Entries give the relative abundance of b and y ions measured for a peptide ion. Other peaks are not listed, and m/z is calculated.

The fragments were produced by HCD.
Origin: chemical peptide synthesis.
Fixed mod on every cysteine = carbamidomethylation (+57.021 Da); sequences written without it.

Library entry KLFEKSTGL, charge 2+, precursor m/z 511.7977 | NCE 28
<peaks>
132.102;0.108 (y1),
189.123;0.243 (y2),
242.186;0.378 (b2),
290.171;0.108 (y3),
377.203;0.054 (y4),
389.255;0.108 (b3),
391.208;0.027 (y7(2+)),
417.740;0.108 (b7(2+)),
446.250;0.081 (b8(2+)),
505.298;0.270 (y5),
518.297;0.135 (b4),
634.341;0.216 (y6),
646.392;0.081 (b5),
733.424;0.027 (b6),
781.409;1.000 (y7),
834.472;0.054 (b7),
894.493;0.594 (y8)
</peaks>

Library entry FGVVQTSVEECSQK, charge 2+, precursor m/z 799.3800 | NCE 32
<peaks>
147.113;0.050 (y1),
205.097;0.500 (b2),
275.171;0.050 (y2),
304.166;1.000 (b3),
362.203;0.160 (y3),
403.234;0.140 (b4),
522.234;0.290 (y4),
531.293;0.040 (b5),
598.267;0.020 (y10(2+)),
632.340;0.030 (b6),
651.277;0.250 (y5),
780.319;0.360 (y6),
879.388;0.230 (y7),
966.420;0.570 (y8),
1067.467;0.890 (y9),
1195.526;0.510 (y10),
1294.594;0.260 (y11),
1323.589;0.020 (b12),
1450.684;0.020 (y13)
</peaks>

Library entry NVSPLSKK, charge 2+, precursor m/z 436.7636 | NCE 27
<peaks>
147.113;0.020 (y1),
214.119;0.350 (b2),
275.208;0.020 (y2),
286.692;0.030 (y5(2+)),
301.151;0.050 (b3),
330.208;0.050 (y6(2+)),
362.240;0.040 (y3),
379.742;0.050 (y7(2+)),
475.324;0.020 (y4),
572.377;0.300 (y5),
659.409;1.000 (y6),
758.477;0.040 (y7)
</peaks>

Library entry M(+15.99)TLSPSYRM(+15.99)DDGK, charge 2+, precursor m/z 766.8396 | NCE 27
<peaks>
204.134;0.710 (y2),
249.090;0.710 (b2),
319.161;0.290 (y3),
362.174;0.342 (b3),
449.206;0.421 (b4),
542.740;0.079 (y9(2+)),
586.256;0.211 (y10(2+)),
642.798;0.237 (y11(2+)),
693.322;0.079 (y12(2+)),
1084.473;1.000 (y9),
1171.505;0.553 (y10),
1214.518;0.132 (b10),
1284.589;0.105 (y11),
1329.545;0.395 (b11)
</peaks>

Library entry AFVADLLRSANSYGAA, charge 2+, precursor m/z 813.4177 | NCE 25
<peaks>
161.092;0.263 (y2),
218.114;0.421 (y3),
219.113;1.000 (b2),
318.181;0.763 (b3),
381.177;0.553 (y4),
389.218;0.263 (b4),
468.209;0.237 (y5),
504.245;0.211 (b5),
522.795;0.053 (b10(2+)),
579.817;0.237 (b11(2+)),
582.252;0.184 (y6),
617.329;0.368 (b6),
623.333;0.474 (b12(2+)),
653.289;0.132 (y7),
704.365;0.053 (y14(2+)),
704.865;0.132 (b13(2+)),
730.413;0.184 (b7),
733.375;0.605 (b14(2+)),
740.321;0.184 (y8),
768.894;0.342 (b15(2+)),
886.515;0.710 (b8),
896.422;0.605 (y9),
973.547;0.237 (b9),
1009.506;0.447 (y10),
1044.584;0.710 (b10),
1122.590;0.184 (y11),
1158.627;0.631 (b11),
1237.617;0.395 (y12),
1245.659;0.684 (b12),
1308.654;0.421 (y13),
1407.723;0.105 (y14),
1408.722;0.421 (b13),
1465.743;0.105 (b14)
</peaks>

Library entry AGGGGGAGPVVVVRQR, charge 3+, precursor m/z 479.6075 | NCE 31
<peaks>
129.066;0.200 (b2),
175.119;0.060 (y1),
186.087;0.100 (b3),
243.109;0.060 (b4),
300.130;0.050 (b5),
303.178;0.020 (y2),
329.211;0.010 (y5(2+)),
357.152;0.030 (b6),
378.746;0.030 (y6(2+)),
428.280;0.020 (y7(2+)),
476.806;0.330 (y8(2+)),
505.317;1.000 (y9(2+)),
540.835;0.420 (y10(2+)),
558.347;0.020 (y4),
569.346;0.640 (y11(2+)),
597.857;0.820 (y12(2+)),
626.368;0.570 (y13(2+)),
654.878;0.700 (y14(2+)),
657.415;0.020 (y5),
683.389;0.540 (y15(2+)),
756.484;0.020 (y6)
</peaks>

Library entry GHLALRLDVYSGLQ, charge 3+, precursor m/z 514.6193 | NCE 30
<peaks>
147.076;1.000 (y1),
195.088;0.170 (b2),
260.160;0.070 (y2),
308.172;0.100 (b3),
379.209;0.030 (b4),
438.756;0.160 (b8(2+)),
488.290;0.190 (b9(2+)),
569.822;0.130 (b10(2+)),
613.338;0.100 (b11(2+)),
641.849;0.350 (b12(2+)),
648.394;0.030 (b6),
698.391;0.090 (b13(2+)),
876.505;0.040 (b8),
975.573;0.100 (b9),
1138.637;0.030 (b10),
1282.690;0.210 (b12)
</peaks>